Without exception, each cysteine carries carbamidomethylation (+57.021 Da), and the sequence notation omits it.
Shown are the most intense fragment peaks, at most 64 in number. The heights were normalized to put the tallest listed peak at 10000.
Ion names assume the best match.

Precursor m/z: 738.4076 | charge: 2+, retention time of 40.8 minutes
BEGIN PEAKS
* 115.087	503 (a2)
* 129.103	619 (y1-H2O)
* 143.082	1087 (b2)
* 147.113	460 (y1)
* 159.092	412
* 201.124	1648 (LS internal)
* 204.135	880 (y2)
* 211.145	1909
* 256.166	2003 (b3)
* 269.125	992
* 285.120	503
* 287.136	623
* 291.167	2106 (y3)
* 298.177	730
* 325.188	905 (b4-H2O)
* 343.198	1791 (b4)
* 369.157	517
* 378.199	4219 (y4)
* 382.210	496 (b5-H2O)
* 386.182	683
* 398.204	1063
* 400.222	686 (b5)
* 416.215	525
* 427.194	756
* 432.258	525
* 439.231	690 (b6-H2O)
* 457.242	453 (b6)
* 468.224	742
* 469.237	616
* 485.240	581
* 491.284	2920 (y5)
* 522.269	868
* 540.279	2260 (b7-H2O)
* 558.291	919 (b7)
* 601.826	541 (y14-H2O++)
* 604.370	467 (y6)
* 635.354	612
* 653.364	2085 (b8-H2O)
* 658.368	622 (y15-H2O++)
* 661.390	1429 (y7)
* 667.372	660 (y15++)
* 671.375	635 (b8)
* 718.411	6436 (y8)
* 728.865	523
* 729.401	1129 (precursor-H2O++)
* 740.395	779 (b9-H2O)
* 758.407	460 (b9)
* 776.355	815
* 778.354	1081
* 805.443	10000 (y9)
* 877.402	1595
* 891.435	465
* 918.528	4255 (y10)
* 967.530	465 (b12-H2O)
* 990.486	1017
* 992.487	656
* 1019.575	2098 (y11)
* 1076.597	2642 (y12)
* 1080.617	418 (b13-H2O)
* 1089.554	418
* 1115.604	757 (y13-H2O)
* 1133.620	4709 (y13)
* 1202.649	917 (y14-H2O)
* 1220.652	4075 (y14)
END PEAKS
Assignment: AALSGGTLSGGILSSGK
Reliability: 0.99
PTMs: none; Theoretical neutral mass: 1474.7991 Da; Precursor mass error: +1.0 ppm; Intensity explained: 79%; Protein: E3 ubiquitin-protein ligase RNF19B (RNF19B, Q6ZMZ0); Protein's organism: Homo sapiens; Residues the ladder does not order: none

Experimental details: The sample material stems from Homo sapiens. Spectra were acquired by HCD fragmentation.